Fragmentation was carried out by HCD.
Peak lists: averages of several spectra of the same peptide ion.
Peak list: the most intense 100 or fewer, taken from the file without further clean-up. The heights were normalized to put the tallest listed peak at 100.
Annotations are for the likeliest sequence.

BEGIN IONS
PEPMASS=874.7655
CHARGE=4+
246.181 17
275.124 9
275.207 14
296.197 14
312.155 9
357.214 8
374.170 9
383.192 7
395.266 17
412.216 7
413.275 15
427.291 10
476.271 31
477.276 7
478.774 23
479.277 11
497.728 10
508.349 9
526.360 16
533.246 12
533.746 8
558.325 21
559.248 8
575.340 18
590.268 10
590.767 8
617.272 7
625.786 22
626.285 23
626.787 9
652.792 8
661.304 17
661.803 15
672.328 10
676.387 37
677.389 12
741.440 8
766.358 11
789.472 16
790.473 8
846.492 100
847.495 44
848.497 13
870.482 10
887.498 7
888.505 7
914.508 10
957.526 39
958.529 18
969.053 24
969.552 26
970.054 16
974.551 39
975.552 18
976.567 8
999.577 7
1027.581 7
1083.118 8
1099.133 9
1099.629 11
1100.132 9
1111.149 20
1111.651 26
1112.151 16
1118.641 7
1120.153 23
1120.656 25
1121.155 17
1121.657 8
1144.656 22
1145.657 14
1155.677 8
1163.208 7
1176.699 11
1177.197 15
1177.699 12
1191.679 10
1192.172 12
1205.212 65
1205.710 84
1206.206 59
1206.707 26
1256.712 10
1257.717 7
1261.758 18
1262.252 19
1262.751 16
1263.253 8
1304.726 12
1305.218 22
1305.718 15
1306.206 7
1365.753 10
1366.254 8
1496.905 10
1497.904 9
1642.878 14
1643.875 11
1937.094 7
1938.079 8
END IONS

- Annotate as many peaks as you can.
  246.181 y2, 476.271 y4, 575.340 y5, 676.387 y6, 789.472 y7, 846.492 y8, 974.551 y9, 1144.656 y11, 413.275 b4, 526.360 b5, 1496.905 b13, 1120.153 b20++, 1176.699 b21++, 1205.212 b22++, 1261.758 b23++, 357.214 y3-H2O, 957.526 y9-NH3, 478.774 y9-H2O++, 296.197 b3-H2O, 395.266 b4-H2O, 508.349 b5-H2O, 1111.149 b20-H2O++, 427.291 int TVII, 477.276 y4 iso1, 479.277 y9-H2O++ iso1, 677.389 y6 iso1, 790.473 y7 iso1, 847.495 y8 iso1, 848.497 y8 iso2, 958.529 y9-NH3 iso1, 975.552 y9 iso1, 976.567 y9 iso2, 1111.651 b20-H2O++ iso1, 1112.151 b20-H2O++ iso2, 1120.656 b20++ iso1, 1121.155 b20++ iso2, 1121.657 b20++ iso3, 1145.657 y11 iso1, 1177.197 b21++ iso1, 1177.699 b21++ iso2, 1205.710 b22++ iso1, 1206.206 b22++ iso2, 1206.707 b22++ iso3, 1262.252 b23++ iso1, 1262.751 b23++ iso2, 1263.253 b23++ iso3, 1497.904 b13 iso1

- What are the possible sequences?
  {"LVTVIIKPFKLEDVREALSSIGIQGLTVTEVK": "very high"}

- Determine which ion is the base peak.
  The peak at m/z 846.492 is the ion y8, which here means the last 8 residues (GLTVTEVK), charge 1+.

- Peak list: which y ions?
  y2, y4, y5, y6, y7, y8, y9 and y11.